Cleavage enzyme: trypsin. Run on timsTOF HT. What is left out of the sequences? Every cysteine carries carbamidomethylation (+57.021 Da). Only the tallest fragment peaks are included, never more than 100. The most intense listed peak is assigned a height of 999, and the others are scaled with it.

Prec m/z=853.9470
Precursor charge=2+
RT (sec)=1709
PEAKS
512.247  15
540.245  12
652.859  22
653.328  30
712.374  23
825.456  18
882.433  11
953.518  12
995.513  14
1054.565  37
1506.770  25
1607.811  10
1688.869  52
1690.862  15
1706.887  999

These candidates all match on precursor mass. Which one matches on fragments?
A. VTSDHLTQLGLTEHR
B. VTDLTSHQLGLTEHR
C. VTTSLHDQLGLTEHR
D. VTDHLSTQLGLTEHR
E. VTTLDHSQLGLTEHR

It is A, VTSDHLTQLGLTEHR.

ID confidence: very high, 99%
Matched peaks: a5 at 512.247 | b5 at 540.245 | y11^2 at 652.859 | b6 at 653.328 | y6 at 712.374 | y7 at 825.456 | b8 at 882.433 | y8 at 953.518 | b9 at 995.513 | y9 at 1054.565 | y13 at 1506.770 | y14 at 1607.811 | parent at 1706.887